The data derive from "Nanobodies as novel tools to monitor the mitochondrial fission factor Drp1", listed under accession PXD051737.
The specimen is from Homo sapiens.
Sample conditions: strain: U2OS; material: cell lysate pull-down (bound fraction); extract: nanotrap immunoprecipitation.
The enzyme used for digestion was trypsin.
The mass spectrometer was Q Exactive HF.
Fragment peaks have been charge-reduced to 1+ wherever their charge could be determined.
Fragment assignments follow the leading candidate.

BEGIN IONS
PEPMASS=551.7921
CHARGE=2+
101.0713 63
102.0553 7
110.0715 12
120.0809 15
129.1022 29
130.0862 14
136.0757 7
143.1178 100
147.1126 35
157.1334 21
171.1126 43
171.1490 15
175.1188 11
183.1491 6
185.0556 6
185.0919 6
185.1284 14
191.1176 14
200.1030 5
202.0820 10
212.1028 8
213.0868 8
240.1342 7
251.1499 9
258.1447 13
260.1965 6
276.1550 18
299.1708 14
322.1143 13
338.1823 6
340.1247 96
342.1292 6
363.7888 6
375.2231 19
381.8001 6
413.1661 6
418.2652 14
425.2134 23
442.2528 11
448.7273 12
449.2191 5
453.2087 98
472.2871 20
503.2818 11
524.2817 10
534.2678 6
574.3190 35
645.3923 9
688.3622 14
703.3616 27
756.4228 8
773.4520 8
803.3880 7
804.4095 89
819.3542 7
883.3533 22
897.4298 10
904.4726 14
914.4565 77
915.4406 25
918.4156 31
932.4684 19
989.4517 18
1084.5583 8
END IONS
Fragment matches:
* 101.07 = immonium Q
* 102.06 = immonium E
* 129.10 = y1-H2O
* 130.09 = y1-NH3
* 143.12 = a2
* 147.11 = y1
* 171.11 = b2
* 200.10 = AQ internal
* 258.14 = y2-H2O
* 276.16 = y2
* 299.17 = b3
* 375.22 = y3
* 503.28 = y4
* 574.32 = y5
* 703.36 = y6
* 804.41 = y7
* 914.46 = y8-H2O
* 915.44 = y8-NH3
* 932.47 = y8
Best candidate: GLQTEAQVEK
Reliability: very strong, 99%
Mods: none
Molecular formula: C46H79N13O18
Calculated monoisotopic mass: 1101.5666 Da
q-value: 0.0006
Order taken from the database: G1-L2